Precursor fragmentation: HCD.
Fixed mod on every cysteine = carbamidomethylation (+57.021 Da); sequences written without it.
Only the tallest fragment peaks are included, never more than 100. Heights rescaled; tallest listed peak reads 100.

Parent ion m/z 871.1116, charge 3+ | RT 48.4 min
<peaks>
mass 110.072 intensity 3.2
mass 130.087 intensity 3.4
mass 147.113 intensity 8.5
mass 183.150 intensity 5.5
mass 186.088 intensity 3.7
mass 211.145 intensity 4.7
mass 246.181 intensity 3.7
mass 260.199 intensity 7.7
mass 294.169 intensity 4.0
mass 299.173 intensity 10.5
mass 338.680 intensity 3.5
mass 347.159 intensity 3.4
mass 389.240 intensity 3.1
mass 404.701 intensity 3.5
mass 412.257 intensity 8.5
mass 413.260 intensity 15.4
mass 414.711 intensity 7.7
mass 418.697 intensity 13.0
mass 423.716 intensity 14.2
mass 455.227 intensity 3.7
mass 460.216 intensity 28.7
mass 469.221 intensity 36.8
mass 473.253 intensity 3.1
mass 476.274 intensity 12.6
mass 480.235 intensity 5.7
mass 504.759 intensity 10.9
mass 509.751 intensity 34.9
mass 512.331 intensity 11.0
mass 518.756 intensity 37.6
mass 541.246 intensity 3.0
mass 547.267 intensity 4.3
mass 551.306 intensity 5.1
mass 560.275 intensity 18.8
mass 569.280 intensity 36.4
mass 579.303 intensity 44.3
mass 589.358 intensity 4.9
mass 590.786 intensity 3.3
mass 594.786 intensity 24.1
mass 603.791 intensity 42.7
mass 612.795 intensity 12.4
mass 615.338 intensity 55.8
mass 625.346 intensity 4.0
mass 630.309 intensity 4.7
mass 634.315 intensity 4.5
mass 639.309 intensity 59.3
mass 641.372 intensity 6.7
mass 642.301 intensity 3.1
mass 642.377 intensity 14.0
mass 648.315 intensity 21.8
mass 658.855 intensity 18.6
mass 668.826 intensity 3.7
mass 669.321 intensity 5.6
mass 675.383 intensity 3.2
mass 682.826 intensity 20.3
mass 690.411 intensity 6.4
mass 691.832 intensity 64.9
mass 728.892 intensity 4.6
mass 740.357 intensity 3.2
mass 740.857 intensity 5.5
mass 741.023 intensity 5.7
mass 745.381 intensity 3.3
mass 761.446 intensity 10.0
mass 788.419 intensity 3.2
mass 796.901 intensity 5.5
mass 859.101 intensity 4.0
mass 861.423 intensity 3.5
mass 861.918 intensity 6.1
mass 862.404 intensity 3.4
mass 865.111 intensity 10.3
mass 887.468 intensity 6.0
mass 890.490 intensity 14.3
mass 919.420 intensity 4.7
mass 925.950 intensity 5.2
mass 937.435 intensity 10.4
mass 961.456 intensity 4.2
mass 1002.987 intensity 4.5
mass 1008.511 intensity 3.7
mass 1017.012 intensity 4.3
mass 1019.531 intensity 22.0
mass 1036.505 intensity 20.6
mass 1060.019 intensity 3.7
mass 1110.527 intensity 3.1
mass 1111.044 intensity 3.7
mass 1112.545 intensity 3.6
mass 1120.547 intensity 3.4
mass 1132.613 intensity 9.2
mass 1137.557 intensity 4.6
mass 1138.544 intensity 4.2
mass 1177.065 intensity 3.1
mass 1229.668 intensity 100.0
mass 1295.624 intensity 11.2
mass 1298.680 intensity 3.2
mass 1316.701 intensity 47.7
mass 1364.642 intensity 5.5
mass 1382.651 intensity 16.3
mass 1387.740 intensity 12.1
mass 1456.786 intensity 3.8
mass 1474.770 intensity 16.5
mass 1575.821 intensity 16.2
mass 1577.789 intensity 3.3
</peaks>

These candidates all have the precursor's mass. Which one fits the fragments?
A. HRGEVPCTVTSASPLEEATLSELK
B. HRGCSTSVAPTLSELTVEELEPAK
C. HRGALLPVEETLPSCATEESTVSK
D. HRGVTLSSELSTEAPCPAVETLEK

(A)

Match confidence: high, 99%
Ions assigned: 110.072 is H immonium; 130.087 is y1-NH3; 147.113 is y1; 183.150 is int(PL-CO); 211.145 is int(PL); 260.199 is y2; 294.169 is b2; 338.680 is b6++; 347.159 is int(TSAS); 389.240 is y3; 418.697 is b7++; 460.216 is b8-H2O++; 469.221 is b8++; 476.274 is y4; 480.235 is b4; 509.751 is b9-H2O++; 518.756 is b9++; 551.306 is a5; 560.275 is b10-H2O++; 569.280 is b10++; 579.303 is b5; 589.358 is y5; 603.791 is b11-H2O++; 612.795 is b11++; 615.338 is y11++; 639.309 is b12-H2O++; 648.315 is b12++; 658.855 is y12++; 682.826 is b13-H2O++; 690.411 is y6; 691.832 is b13++; 740.357 is b14++; 740.857 is b14++ iso1; 761.446 is y7; 788.419 is y15++; 796.901 is b15++; 861.423 is b16++; 861.918 is b16++ iso1; 865.111 is precursor-H2O+++; 890.490 is y8; 919.420 is b8-H2O; 925.950 is b17++; 937.435 is b8; 961.456 is b18++; 1002.987 is b19-H2O++; 1008.511 is a9; 1017.012 is y19++; 1019.531 is y9; 1036.505 is b9; 1060.019 is b20-NH3++; 1132.613 is y10; 1137.557 is b10; 1229.668 is y11; 1295.624 is b12; 1298.680 is y12-H2O; 1316.701 is y12; 1364.642 is b13-H2O; 1382.651 is b13; 1387.740 is y13; 1474.770 is y14; 1575.821 is y15